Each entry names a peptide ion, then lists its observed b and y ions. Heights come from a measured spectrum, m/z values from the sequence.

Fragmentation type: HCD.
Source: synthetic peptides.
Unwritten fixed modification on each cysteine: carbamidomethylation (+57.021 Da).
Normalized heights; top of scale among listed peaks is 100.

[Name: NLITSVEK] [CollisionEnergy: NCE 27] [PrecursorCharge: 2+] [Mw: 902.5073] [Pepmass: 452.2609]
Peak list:
147.113=3 "y1"
228.134=31 "b2"
276.155=7 "y2"
282.155=1 "y5^2"
338.697=2 "y6^2"
341.218=10 "b3"
375.224=4 "y3"
395.239=1 "y7^2"
442.266=1 "b4"
462.256=10 "y4"
563.304=57 "y5"
676.388=100 "y6"
789.472=4 "y7"
//

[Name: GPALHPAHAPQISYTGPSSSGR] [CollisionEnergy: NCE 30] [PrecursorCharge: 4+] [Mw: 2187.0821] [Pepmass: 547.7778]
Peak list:
136.073=48 "Y immonium"
155.081=25 "b2"
175.119=11 "y1"
226.119=23 "b3"
232.140=3 "y2"
295.648=100 "y6^2"
319.172=18 "y3"
324.159=19 "y7^2"
339.203=9 "b4"
359.858=4 "b11^3"
374.683=4 "y8^2"
391.209=9 "b8^2"
406.204=43 "y4"
426.563=10 "b13^3"
426.727=11 "b9^2"
456.215=4 "y9^2"
476.262=17 "b5"
493.237=92 "y5"
539.283=64 "b11^2"
590.289=81 "y6"
595.825=36 "b12^2"
639.341=55 "b13^2"
647.311=62 "y7"
720.873=13 "b14^2"
748.358=20 "y8"
771.397=10 "b15^2"
772.876=7 "y15^2"
781.410=8 "b8"
799.907=22 "b16^2"
852.448=26 "b9"
//

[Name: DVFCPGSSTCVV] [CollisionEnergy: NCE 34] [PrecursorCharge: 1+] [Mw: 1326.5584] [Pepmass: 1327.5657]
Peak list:
215.103=17 "b2"
362.171=26 "b3"
377.185=4 "y3"
478.233=3 "y4"
522.202=12 "b4"
619.254=1 "b5"
676.276=3 "b6"
763.308=6 "b7"
806.371=100 "y8"
850.340=3 "b8"
966.402=10 "y9"
//

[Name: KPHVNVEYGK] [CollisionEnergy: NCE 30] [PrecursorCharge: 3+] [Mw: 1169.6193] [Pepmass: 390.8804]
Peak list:
147.113=26 "y1"
182.111=2 "b3^2"
184.102=2 "y3^2"
204.134=46 "y2"
226.155=15 "b2"
231.645=3 "b4^2"
288.666=21 "b5^2"
298.158=3 "y5^2"
338.200=7 "b6^2"
363.214=37 "b3"
367.198=80 "y3"
402.722=6 "b7^2"
462.282=11 "b4"
473.243=45 "y8^2"
496.240=49 "y4"
512.764=7 "b9^2"
521.769=100 "y9^2"
576.325=18 "b5"
595.309=28 "y5"
675.394=7 "b6"
709.352=37 "y6"
804.436=6 "b7"
808.420=23 "y7"
945.479=5 "y8"
//

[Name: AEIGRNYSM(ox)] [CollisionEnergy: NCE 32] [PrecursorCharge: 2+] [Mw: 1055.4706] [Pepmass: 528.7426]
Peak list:
166.053=78 "y1"
201.087=80 "b2"
253.085=35 "y2"
314.171=3 "b3"
402.704=1 "b7^2"
416.149=3 "y3"
428.703=18 "y7^2"
446.220=2 "b8^2"
527.294=6 "b5"
641.337=15 "b6"
686.293=7 "y5"
743.314=100 "y6"
804.400=27 "b7"
856.398=98 "y7"
891.432=32 "b8"
985.441=4 "y8"
//